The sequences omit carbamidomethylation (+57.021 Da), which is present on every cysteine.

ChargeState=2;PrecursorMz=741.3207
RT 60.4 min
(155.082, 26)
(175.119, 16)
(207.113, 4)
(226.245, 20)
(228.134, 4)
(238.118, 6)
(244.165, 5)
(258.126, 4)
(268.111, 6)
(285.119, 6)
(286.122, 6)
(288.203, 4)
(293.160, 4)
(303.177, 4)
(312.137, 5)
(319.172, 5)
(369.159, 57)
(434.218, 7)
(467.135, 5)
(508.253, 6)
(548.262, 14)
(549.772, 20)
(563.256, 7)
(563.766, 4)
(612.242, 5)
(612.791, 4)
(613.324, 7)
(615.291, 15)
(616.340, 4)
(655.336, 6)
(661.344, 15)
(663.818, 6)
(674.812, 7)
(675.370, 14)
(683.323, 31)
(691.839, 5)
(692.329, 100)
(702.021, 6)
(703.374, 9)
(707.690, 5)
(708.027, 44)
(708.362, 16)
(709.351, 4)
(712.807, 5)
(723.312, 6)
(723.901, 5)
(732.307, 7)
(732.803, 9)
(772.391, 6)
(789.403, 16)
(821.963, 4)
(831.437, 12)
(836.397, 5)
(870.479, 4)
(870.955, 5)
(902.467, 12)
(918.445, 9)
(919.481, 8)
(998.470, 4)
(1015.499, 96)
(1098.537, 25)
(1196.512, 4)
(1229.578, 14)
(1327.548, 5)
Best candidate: GPMT[Phospho]PEQLNMQR, 99%
Cleavages seen: 11 of 11
Observed mass: 1480.627 Da
Order taken from the database: none
Fragment ions:
155.08 → b2
175.12 → y1
228.13 → internal-LN
258.13 → a3
268.11 → b3-18
286.12 → b3
303.18 → y2
369.16 → b4-98
434.22 → y3
467.14 → b4
508.25 → y8^2+
548.26 → y4
549.77 → y9-98^2+
615.29 → y10-98^2+
661.34 → y5
663.82 → y11-98^2+
692.33 → prec-98^2+
712.81 → y11^2+
723.31 → b7-98
732.31 → prec-18^2+
732.80 → prec-17^2+
789.40 → y6
836.40 → b8-98
918.45 → y7
998.47 → y8-17
1015.50 → y8
1098.54 → y9-98
1196.51 → y9
1229.58 → y10-98
1327.55 → y10

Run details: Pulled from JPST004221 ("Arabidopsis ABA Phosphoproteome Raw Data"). The biological source of the sample is Arabidopsis thaliana. Sample details: strain: Col-0; genotype: wild type; material: shoot; treatment: abscisic acid (ABA); dose: 50 µM; time: 90 min; extract: phosphopeptide enrichment (HAMMOC). The proteins had been digested by trypsin. Instrument used: Q Exactive. Fragmentation used: HCD.